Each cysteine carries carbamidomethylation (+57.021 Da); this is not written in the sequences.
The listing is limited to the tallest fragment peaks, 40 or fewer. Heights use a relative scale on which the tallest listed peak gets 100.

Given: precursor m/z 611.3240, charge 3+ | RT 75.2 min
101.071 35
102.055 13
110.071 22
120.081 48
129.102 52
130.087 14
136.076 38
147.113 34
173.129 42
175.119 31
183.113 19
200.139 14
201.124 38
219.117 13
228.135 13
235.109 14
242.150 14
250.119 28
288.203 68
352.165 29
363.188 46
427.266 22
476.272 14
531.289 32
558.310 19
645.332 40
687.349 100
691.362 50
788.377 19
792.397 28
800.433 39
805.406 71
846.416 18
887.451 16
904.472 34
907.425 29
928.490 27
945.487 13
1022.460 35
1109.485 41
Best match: KANIMEIQVNGGTISEK [99%]
Modified residues: none | Elemental formula: C77H134N22O27S | Mass error: -0.4 ppm | Cleavages seen: 11 of 16 | Order not fixed by the main ion series: K1-A2, N3-I4, G11-T13, S15-E16
Ion assignments: immonium Q = 101.071 | immonium E = 102.055 | y1-H2O = 129.102 | y1-NH3 = 130.087 | y1 = 147.113 | int. IS-CO = 173.129 | b2-NH3 = 183.113 | b2 = 200.139 | int. IS = 201.124 | int. NI = 228.135 | int. IQ = 242.150 | y3 = 363.188 | b4 = 427.266 | y4 = 476.272 | b5 = 558.310 | b6 = 687.349 | y7 = 691.362 | y8-NH3 = 788.377 | b7 = 800.433 | y8 = 805.406 | y9-NH3 = 887.451 | y9 = 904.472 | b8 = 928.490

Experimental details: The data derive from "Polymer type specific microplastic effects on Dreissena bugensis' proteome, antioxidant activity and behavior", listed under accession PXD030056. The sample was taken from Dreissena rostriformis bugensis. Experimental condition: material: digestive gland. Enzyme: trypsin. Acquisition was done on Q Exactive HF-X.